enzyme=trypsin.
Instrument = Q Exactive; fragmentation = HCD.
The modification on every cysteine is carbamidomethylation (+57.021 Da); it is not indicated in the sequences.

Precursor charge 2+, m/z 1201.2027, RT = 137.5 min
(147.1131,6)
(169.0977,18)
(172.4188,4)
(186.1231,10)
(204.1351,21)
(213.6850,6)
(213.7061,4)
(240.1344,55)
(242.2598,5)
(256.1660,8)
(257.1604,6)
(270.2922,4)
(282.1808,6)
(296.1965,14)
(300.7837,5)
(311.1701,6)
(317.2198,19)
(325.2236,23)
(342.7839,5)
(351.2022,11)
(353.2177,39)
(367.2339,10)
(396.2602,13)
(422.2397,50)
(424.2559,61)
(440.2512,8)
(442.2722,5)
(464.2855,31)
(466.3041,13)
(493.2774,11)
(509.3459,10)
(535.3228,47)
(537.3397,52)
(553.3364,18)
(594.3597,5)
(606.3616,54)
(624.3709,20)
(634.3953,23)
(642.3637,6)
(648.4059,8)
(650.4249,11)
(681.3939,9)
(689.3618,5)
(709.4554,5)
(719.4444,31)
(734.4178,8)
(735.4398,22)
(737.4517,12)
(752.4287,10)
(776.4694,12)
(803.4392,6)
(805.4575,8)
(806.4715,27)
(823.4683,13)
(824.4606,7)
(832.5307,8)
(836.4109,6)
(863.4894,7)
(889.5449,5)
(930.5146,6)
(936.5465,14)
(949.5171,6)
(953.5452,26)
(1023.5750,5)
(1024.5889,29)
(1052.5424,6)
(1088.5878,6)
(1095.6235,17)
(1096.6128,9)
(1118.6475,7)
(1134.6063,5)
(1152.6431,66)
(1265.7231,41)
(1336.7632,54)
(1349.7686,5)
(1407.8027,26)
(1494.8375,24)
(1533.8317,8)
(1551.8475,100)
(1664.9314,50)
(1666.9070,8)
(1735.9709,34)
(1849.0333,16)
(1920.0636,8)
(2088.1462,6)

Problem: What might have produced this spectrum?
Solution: LSIPAALALGSAALGAAFATGLFLGK [99%]

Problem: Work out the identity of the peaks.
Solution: 147.1131 y1+; 204.1351 y2+; 317.2198 y3+; 464.2855 y4+; 634.3953 y6+; 735.4398 y7+; 806.4715 y8+; 953.5452 y9+; 1024.5889 y10+; 1095.6235 y11+; 1152.6431 y12+; 1265.7231 y13+; 1336.7632 y14+; 1407.8027 y15+; 1494.8375 y16+; 1551.8475 y17+; 1664.9314 y18+; 1735.9709 y19+; 1849.0333 y20+; 1920.0636 y21+; 2088.1462 y23+; 553.3364 b6+; 737.4517 b8+; 186.1231 y2-H2O+; 624.3709 y13-H2O++; 1533.8317 y17-H2O+; 824.4606 y18-NH3++; 296.1965 b3-H2O+; 535.3228 b6-H2O+; 648.4059 b7-H2O+; 719.4444 b8-H2O+; 832.5307 b9-H2O+; 889.5449 b10-H2O+; 1118.6475 b13-H2O+; 709.4554 a8+; 169.0977 internal PA; 240.1344 internal PAA; 256.1660 internal AAL; 282.1808 internal IPA; 353.2177 internal IPAA; 424.2559 internal PAALA; 537.3397 internal PAALAL

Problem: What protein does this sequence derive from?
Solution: Catechol-O-methyltransferase domain containing 1 (Predicted), isoform CRA_b (Comtd1_predicted, A6KKT6), residues 8 to 33; number of other genes with the same peptide: 1.

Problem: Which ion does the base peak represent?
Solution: Peak at m/z 1551.8475, assigned y17+: the last 17 residues (GSAALGAAFATGLFLGK), charge 1+.

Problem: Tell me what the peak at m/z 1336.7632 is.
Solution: The peak at m/z 1336.7632 is assigned to y14+, which represents the last 14 residues (ALGAAFATGLFLGK), charge 1+.